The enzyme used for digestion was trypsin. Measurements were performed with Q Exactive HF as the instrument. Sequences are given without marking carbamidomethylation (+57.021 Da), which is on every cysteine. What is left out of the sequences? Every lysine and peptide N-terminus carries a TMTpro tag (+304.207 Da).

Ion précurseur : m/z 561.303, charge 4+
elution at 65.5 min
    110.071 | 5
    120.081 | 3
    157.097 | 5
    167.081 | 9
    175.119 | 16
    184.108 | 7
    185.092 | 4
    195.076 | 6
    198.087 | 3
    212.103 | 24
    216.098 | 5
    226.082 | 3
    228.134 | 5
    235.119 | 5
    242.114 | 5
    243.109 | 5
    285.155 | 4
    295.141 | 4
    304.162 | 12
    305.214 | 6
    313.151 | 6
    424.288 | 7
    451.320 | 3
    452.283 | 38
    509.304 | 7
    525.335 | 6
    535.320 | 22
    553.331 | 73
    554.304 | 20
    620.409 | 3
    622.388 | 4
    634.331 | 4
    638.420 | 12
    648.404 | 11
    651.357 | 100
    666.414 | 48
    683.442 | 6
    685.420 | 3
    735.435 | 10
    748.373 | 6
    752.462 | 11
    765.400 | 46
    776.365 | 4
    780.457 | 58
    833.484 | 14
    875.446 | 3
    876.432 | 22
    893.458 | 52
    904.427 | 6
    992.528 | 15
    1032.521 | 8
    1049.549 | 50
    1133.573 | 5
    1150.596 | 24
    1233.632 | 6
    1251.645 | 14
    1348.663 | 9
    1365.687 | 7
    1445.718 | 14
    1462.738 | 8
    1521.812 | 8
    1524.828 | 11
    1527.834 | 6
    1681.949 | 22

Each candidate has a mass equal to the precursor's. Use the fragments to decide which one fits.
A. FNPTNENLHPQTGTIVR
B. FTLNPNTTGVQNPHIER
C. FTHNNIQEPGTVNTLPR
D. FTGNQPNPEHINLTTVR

(B)
b and y ion matches: 2 for A, 16 for B, 3 for C and 3 for D.

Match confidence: 99%
Matched peaks: 651.36: y5 | 553.33: b2 | 780.46: b4 | 893.46: y7 | 1049.55: y9 | 666.41: b3 | 765.40: y6 | 452.28: b1 | 212.10: NP internal | 1150.60: y10 | 535.32: b2-18 | 876.43: y7-17 | 554.30: y4 | 175.12: y1 | 992.53: y8 | 1251.65: y11 | 1445.72: y13-17 | 304.16: y2 | 638.42: a3 | 752.46: a4 | 648.40: b3-18 | 1348.66: y12-17 | 1462.74: y13 | 1032.52: y9-17 | 424.29: a1 | 1365.69: y12 | 184.11: NP-28 internal | 313.15: PNT internal | 525.34: a2 | 1233.63: b9-17 | 305.21: intact tag | 748.37: y6-17 | 1133.57: y10-17 | 235.12: PH internal | 228.13: LN internal | 216.10: NT internal | 157.10: GV internal | 243.11: QN internal | 110.07: immonium H | 634.33: y5-17 | 285.16: GVQ internal | 295.14: PNT-18 internal | 198.09: NT-18 internal | 875.45: y7-18 | 120.08: immonium F